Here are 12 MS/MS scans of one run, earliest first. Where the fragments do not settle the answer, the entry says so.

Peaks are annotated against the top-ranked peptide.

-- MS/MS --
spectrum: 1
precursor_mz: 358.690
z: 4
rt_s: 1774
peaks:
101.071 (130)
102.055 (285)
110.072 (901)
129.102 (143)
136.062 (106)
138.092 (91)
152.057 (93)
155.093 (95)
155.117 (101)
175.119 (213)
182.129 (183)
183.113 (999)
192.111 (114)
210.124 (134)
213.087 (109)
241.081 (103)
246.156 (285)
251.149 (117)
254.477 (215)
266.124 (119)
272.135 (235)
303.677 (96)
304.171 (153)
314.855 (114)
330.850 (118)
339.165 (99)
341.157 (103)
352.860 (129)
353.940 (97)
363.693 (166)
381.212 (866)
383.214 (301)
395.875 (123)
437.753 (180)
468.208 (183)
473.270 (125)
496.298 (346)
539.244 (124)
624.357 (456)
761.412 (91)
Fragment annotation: 175.119 y1 +R, 246.156 y2 +A, 383.214 y3 +H, 192.111 y3++, 496.298 y4 +L, 624.357 y5 +Q, 761.412 y6 +H, 381.212 y6++, 254.477 y6+++, 437.753 y7++ +L, 473.270 y8++ +A, 395.875 b10+++, 304.171 y5-NH3++, 210.124 b2-H2O, 339.165 b3-H2O, 468.208 b4-H2O, 539.244 b5-H2O, 101.071 a1, 353.940 precursor-H2O++++, 251.149 internal LH, 266.124 internal HQ, 102.055 E immonium, 110.072 H immonium
Putative IDs:
#1 QVEEALHQLHAR as its M+1 isotope, 90%
Mods: none; Source protein: 26S proteasome non-ATPase regulatory subunit 9 (PSMD9, O00233); Protein positions: 92-103; Organism: Homo sapiens; Order not shown by the fragments: Q1-E4

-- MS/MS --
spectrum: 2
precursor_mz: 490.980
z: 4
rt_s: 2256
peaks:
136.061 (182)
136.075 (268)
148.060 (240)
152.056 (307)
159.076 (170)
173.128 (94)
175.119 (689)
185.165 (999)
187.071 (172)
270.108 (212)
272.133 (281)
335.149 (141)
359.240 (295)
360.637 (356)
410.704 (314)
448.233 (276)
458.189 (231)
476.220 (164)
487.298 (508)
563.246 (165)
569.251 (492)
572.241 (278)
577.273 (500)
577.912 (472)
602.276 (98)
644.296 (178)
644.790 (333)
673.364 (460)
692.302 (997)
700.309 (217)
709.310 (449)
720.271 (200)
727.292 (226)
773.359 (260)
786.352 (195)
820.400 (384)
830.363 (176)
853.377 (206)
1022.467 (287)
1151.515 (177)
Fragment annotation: 175.119 y1 +R, 335.149 y2 +C[+57.0215], 448.233 y3 +L, 577.273 y4 +E, 692.302 y5 +D, 820.400 y6 +K, 410.704 y6++, 476.220 y7++ +M, 1022.467 y8 +A, 1151.515 y9 +E, 644.790 y10++ +H, 709.310 y11++ +E, 773.359 y12++ +K, 853.377 y13++ +C[+57.0215], 569.251 y13+++, 602.276 y14+++ +V, 700.309 y11-H2O++
Putative IDs:
#1 [+43.0058]-LVC[+57.0215]KEHEAMKDELC[+57.0215]R, 99%
Mods: carbamylation on the N-terminus, carbamidomethylation on C3 and carbamidomethylation on C14; Source protein: Microfibrillar-associated protein 5 (MFAP5, Q13361); Protein positions: 127-141; Organism: Homo sapiens; Order not shown by the fragments: none

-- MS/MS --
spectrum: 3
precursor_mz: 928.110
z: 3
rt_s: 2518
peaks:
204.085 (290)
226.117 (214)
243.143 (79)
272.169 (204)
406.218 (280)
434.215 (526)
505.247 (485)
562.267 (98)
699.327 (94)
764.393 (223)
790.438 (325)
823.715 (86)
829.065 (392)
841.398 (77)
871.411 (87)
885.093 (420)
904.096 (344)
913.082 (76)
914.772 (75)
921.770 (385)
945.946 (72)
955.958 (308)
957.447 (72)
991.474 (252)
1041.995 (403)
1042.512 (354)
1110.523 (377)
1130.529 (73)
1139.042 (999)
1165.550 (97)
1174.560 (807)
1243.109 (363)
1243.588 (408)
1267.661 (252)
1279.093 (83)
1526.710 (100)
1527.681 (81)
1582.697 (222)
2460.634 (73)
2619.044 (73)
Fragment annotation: 764.393 y7, 1526.710 y14, 955.958 y17++ +PMR, 991.474 y18++ +A, 1041.995 y19++ +T, 1110.523 y20++ +H, 1139.042 y21++ +G, 1174.560 y22++ +A, 885.093 y25+++ +PAH, 904.096 y26+++ +G, 226.117 b3 +AGP, 434.215 b5 +AH, 505.247 b6 +A, 562.267 b7 +G, 699.327 b8 +H, 871.411 b10 +TA, 1130.529 y21-NH3++, 1165.550 y22-H2O++, 406.218 a5, 921.770 precursor-H2O+++
Putative IDs:
#1 AGPAHAGHTAPMRPSYSAQEGLAGYQR as its M+1 isotope, 90%
Mods: none; Source protein: Tensin-1 (TNS1, Q9HBL0); Protein positions: 692-718; Organism: Homo sapiens; Order not shown by the fragments: A4-H5, P11-R13, P14-E20, G21-R27

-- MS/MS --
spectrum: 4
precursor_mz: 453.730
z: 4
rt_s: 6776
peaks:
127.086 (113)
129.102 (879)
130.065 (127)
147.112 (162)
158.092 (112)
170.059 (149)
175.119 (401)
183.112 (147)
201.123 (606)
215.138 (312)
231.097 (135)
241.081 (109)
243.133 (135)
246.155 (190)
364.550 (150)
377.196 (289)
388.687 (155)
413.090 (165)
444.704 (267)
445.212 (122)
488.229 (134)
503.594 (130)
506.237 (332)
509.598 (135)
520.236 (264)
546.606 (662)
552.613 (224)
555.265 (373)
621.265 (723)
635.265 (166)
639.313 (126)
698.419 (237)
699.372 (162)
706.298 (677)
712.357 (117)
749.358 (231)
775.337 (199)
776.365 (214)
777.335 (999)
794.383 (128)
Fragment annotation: 175.119 y1 +R, 246.155 y2 +A, 377.196 y3 +M, 506.237 y4 +E, 621.265 y5 +D, 749.358 y6 +K, 699.372 y11++, 509.598 y12+++ +E, 552.613 y13+++ +E, 546.606 b13+++, 158.092 y1-NH3, 488.229 y4-H2O, 129.102 a1, 215.138 internal EI-CO, 243.133 internal EI
Putative IDs:
#1 [+43.0058]-LEEEIRHLKDEMAR, 99%
Mods: carbamylation on the N-terminus; Source protein: Desmin (DES, P17661); Protein positions: 370-383; Organism: Homo sapiens; Order not shown by the fragments: E4-L8

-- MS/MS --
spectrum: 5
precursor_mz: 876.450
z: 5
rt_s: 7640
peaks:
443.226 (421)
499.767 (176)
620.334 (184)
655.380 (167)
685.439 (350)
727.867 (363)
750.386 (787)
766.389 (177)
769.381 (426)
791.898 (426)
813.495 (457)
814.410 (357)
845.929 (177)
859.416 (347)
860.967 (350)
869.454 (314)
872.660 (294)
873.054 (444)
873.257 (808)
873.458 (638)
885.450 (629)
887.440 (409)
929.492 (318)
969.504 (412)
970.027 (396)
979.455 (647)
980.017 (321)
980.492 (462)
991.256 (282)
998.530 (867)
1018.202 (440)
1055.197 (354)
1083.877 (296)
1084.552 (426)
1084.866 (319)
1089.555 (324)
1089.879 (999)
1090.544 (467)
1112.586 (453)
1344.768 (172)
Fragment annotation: 685.439 y6, 813.495 y7 +Q, 1344.768 y12, 860.967 y16++, 929.492 y17++ +H, 980.017 y18++ +T, 1089.879 y29+++, 814.410 b8, 885.450 b9 +A, 443.226 b9++, 998.530 b10 +L, 499.767 b10++, 1055.197 b29+++, 873.054 precursor-NH3^5, 873.257 precursor-NH3^5 iso1, 873.458 precursor-NH3^5 iso2
Putative IDs:
#1 RPSSGISEALISEN[+0.9840]ENKNLEHLTHGGYVESTTLQIRPATK, 30%
#2 RPSSGISEALISENEN[+0.9840]KNLEHLTHGGYVESTTLQIRPATK, 30%
#3 RPSSGISEALISENENKN[+0.9840]LEHLTHGGYVESTTLQIRPATK, 25%
#4 RPSSGISEALISENENKNLEHLTHGGYVESTTLQIRPATK as its M+1 isotope, 5%
Source protein: Synaptopodin-2 (SYNPO2, Q9UMS6); Protein positions: 86-125; Organism: Homo sapiens

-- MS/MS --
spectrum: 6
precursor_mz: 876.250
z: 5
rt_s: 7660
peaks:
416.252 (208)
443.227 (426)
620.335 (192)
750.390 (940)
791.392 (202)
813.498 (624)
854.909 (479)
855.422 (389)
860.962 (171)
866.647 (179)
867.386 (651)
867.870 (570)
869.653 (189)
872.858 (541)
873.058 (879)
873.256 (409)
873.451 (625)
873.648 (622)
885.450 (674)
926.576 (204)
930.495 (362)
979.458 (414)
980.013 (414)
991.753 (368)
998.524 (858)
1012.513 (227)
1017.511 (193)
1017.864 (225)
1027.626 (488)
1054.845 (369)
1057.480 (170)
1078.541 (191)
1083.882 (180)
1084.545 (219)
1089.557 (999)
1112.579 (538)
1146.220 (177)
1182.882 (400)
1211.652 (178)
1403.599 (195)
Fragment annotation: 416.252 y4, 813.498 y7 +QIR, 926.576 y8 +L, 1027.626 y9 +T, 860.962 y16++, 980.013 y18++ +TH, 1017.511 y27+++, 1089.557 y29+++ +SE, 885.450 b9, 443.227 b9++, 998.524 b10 +L, 1054.845 b29+++, 1083.882 b30+++ +S, 872.858 precursor-NH3^5, 873.058 precursor-NH3^5 iso1, 873.256 precursor-NH3^5 iso2, 873.451 precursor-NH3^5 iso3
Putative IDs:
#1 RPSSGISEALISENENKNLEHLTHGGYVESTTLQIRPATK, 90%
Mods: none; Source protein: Synaptopodin-2 (SYNPO2, Q9UMS6); Protein positions: 86-125; Organism: Homo sapiens; Order not shown by the fragments: R1-A9, S12-E13, N14-L22, T23-H24, G25-E29, Q34-R36, P37-K40

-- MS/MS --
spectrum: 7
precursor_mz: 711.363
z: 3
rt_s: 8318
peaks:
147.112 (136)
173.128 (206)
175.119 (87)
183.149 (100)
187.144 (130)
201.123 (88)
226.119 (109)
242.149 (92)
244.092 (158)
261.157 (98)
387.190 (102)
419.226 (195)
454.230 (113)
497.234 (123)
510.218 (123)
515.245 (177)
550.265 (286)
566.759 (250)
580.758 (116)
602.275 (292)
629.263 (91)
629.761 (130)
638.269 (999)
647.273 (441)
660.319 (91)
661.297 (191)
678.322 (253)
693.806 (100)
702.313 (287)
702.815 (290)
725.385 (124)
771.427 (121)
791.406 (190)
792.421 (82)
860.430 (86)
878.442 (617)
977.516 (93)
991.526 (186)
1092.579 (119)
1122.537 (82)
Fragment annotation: 147.112 y1 +K, 261.157 y2 +N, 419.226 y4 +GT, 550.265 y5 +M, 678.322 y6 +Q, 791.406 y7 +L, 878.442 y8 +S, 991.526 y9 +I, 1092.579 y10 +T, 387.190 b4, 515.245 b5 +Q, 725.385 b7 +PL, 660.319 y6-H2O, 661.297 y6-NH3, 860.430 y8-H2O, 497.234 b5-H2O, 1122.537 b11-H2O, 173.128 internal IS-CO, 201.123 internal IS, 226.119 internal QP, 242.149 internal LQ, 244.092 internal DQ, 454.230 internal DQPL
Putative IDs:
#1 LGTDQPLDQATISLQMGTNK as its M+1 isotope, 90%
Mods: none; Source protein: Calponin-1 (CNN1, P51911); Protein positions: 193-212; Organism: Homo sapiens; Order not shown by the fragments: L1-D4, P6-L7, D8-A10, G17-T18

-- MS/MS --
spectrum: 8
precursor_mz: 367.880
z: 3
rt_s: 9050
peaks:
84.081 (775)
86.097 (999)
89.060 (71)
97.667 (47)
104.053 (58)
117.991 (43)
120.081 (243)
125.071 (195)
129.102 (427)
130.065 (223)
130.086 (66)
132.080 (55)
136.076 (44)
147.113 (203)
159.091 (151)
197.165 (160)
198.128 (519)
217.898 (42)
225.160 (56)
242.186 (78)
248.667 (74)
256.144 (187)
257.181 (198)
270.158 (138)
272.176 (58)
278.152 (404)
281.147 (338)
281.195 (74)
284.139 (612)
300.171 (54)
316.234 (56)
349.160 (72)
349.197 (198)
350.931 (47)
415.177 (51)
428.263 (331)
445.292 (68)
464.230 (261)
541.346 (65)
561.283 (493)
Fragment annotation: 147.113 y1 +K, 278.152 y2 +M, 464.230 y3 +W, 561.283 y4 +P, 281.147 y4++, 242.186 b2 +KL, 428.263 b3 +W, 541.346 b4 +I, 129.102 y1-H2O, 130.086 y1-NH3, 225.160 b2-NH3, 256.144 internal PW-CO, 272.176 internal LW-CO, 284.139 internal PW, 300.171 internal LW, 415.177 internal PWM, 84.081 K-NH3 immonium, 86.097 L/I immonium, 104.053 M immonium, 159.091 W immonium
Putative IDs:
#1 KLWIPWMK, 99%
Mods: none; Source protein: Filamin A-interacting protein 1-like (FILIP1L, Q4L180); Protein positions: 860-867; Organism: Homo sapiens; Order not shown by the fragments: K1-L2

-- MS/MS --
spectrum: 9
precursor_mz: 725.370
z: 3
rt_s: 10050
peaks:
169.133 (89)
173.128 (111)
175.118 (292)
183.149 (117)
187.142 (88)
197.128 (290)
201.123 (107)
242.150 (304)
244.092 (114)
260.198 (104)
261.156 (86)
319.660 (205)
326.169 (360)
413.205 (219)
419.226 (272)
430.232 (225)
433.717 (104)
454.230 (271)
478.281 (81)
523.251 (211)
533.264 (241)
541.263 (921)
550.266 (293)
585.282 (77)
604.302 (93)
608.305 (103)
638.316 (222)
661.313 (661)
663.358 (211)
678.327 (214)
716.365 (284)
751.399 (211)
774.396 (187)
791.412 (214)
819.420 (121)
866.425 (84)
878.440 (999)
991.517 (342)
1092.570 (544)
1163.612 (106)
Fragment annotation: 261.156 y2 +NK, 419.226 y4 +GT, 550.266 y5 +M, 678.327 y6 +Q, 791.412 y7 +L, 878.440 y8 +S, 991.517 y9 +I, 1092.570 y10 +T, 1163.612 y11 +A, 751.399 y14-H2O++, 326.169 internal PLD, 454.230 internal DQPL
Putative IDs:
#1 [+43.0058]-LGTDQPLDQATISLQMGTNK, 90%
Mods: carbamylation on the N-terminus; Source protein: Calponin-1 (CNN1, P51911); Protein positions: 193-212; Organism: Homo sapiens; Order not shown by the fragments: L1-Q9, G17-T18, N19-K20

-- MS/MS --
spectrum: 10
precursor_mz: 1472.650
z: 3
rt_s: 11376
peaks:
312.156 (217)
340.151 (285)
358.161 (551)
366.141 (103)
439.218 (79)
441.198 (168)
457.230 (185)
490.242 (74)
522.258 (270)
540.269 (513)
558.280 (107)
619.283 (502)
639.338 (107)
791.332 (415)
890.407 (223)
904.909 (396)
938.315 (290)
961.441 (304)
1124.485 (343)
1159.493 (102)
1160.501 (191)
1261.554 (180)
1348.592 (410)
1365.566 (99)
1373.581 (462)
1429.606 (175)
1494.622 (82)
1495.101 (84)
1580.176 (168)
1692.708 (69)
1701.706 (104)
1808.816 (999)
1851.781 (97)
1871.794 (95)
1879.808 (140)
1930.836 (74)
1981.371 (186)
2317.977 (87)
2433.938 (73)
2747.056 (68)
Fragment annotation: 490.242 y3 +WER, 619.283 y4 +E, 791.332 y6 +GD, 890.407 y7 +V, 961.441 y8 +A, 1124.485 y9 +Y, 1261.554 y10 +H, 1348.592 y11 +S, 1808.816 y15, 904.909 y15++, 2317.977 y19, 1159.493 y19++, 1373.581 y23++, 1494.622 y25++ +NQ, 1879.808 y33++, 358.161 b3 +EEV, 457.230 b4 +V, 558.280 b5 +T, 1692.708 y29-NH3++, 340.151 b3-H2O, 439.218 b4-H2O, 540.269 b5-H2O, 639.338 b6-H2O
Putative IDs:
#1 EEVVTVGNSVNEGLNQPTDDSC[+57.0215]FDPYTVSHYAVGDEWER as its M+1 isotope, 50%
#2 EEVVTVGNSVNEGLN[+0.9840]QPTDDSC[+57.0215]FDPYTVSHYAVGDEWER, 20%
#3 EEVVTVGNSVNEGLNQ[+0.9840]PTDDSC[+57.0215]FDPYTVSHYAVGDEWER, 10%
Source protein: Fibronectin (FN1, P02751); Protein positions: 2276-2314; Organism: Homo sapiens

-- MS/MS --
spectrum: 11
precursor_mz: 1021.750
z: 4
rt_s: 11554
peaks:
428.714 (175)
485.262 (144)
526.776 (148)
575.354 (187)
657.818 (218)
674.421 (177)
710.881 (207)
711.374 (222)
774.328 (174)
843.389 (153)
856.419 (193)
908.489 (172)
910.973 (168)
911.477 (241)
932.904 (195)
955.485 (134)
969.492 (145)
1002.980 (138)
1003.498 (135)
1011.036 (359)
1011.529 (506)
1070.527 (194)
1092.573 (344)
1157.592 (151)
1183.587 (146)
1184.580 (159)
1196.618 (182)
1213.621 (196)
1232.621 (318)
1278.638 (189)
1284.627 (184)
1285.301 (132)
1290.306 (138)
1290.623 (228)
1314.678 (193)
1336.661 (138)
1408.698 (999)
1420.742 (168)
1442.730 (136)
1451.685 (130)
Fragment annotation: 575.354 y5, 674.421 y6 +V, 1196.618 y10, 1408.698 y12 +PD, 910.973 y16++, 1011.036 y18++ +SI, 1092.573 y19++ +Y, 1213.621 y21++ +NQ, 1290.306 y34+++, 955.485 b9, 1070.527 b10 +D, 1183.587 b11 +L, 1284.627 b12 +T, 911.477 y16++ iso1, 1184.580 b11 iso1
Putative IDs:
#1 DVPGDRTTIDLTEDENQYSIGNLKPDTEYEVSLISR as its M+1 isotope, 90%
Mods: none; Source protein: Tenascin (TNC, P24821); Protein positions: 841-876; Organism: Homo sapiens; Order not shown by the fragments: D1-V2, P3-I9, E13-E15, N16-Q17, S19-I20, G21-K24, P25-D26, T27-E30, S32-R36

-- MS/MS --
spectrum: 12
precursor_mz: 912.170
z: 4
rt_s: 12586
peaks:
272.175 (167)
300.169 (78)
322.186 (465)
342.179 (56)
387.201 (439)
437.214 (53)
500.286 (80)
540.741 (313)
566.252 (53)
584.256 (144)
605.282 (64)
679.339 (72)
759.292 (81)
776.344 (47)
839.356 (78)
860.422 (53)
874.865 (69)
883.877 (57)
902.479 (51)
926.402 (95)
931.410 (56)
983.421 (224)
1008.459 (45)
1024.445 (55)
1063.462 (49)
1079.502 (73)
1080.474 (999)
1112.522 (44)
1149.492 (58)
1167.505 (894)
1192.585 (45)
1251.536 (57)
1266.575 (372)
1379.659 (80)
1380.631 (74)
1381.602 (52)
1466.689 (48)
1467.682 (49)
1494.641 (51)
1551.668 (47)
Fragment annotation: 322.186 y2 +FR, 437.214 y3 +D, 566.252 y4 +E, 679.339 y5 +L, 926.402 y7 +SC[+57.0215], 983.421 y8 +G, 1080.474 y9 +P, 540.741 y9++, 1167.505 y10 +S, 584.256 y10++, 1266.575 y11 +V, 1379.659 y12 +L, 1466.689 y13 +S, 387.201 b3 +SLW, 500.286 b4 +I, 1149.492 y10-H2O, 272.175 internal LW-CO, 300.169 internal LW, 1467.682 y13 iso1
Putative IDs:
#1 SLWIGYSFLMHTAAGDEGGGQ[+0.9840]SLVSPGSC[+57.0215]LEDFR, 55%
#2 SLWIGYSFLMHTAAGDEGGGQSLVSPGSC[+57.0215]LEDFR as its M+1 isotope, 35%
Source protein: Collagen alpha-2(IV) chain (COL4A2, P08572); Protein positions: 1618-1651; Organism: Homo sapiens

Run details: The sample analysed here came from Homo sapiens. Extracellular matrix remodelling in varicose saphenous veins was compared with normal saphenous veins using proteomics. ECM proteins were sequentially extracted with NaCl and guanidine hydrochloride from tissue of six patients per group. Sample conditions: material: saphenous vein tissue; clinical group: normal saphenous vein; extract: 4 M guanidine hydrochloride extract. The digestion used trypsin. Acquired with HCD fragmentation.